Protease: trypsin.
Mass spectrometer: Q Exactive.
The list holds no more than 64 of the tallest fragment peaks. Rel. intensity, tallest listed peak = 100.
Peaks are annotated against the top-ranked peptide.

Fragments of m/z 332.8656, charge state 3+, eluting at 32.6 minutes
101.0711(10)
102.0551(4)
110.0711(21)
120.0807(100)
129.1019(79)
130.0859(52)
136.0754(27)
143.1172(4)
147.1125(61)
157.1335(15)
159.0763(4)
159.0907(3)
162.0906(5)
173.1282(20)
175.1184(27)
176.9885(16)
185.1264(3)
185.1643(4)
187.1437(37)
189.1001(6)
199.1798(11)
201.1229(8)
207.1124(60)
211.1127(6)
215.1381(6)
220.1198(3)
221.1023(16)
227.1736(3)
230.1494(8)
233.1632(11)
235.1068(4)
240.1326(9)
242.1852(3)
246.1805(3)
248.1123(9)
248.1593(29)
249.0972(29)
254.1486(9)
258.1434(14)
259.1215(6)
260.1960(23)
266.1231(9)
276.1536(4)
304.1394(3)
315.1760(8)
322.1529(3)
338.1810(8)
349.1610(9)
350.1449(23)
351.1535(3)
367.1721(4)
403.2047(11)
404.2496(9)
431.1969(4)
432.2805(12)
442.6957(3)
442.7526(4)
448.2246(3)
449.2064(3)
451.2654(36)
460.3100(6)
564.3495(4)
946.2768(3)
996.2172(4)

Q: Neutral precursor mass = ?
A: Result 995.575 Da; calc: (m/z − 1.00728) × 3.

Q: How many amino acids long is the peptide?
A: 9 amino acid residues.

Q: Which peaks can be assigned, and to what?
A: a1 = 101.0711, Imm-H = 110.0711, y1-H2O = 129.1019, y1-NH3 = 130.0859, y1 = 147.1125, y3++ = 187.1437, internal-VAS-H2O = 240.1326, y2-H2O = 242.1852, b2-H2O = 248.1123, b2-NH3 = 249.0972, internal-VAS = 258.1434, y2 = 260.1960, b2 = 266.1231, internal-HTV = 338.1810, b3-H2O = 349.1610, b3-NH3 = 350.1449, b3 = 367.1721, b4-H2O = 448.2246, y4 = 460.3100

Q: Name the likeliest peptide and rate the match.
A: QHTVASLLK (confidence 0.99)

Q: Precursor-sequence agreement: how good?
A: Computed m/z 332.8661, giving -1.4 ppm error.

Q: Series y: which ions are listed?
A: y1, y2, y3 and y4.

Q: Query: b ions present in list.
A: b2 and b3.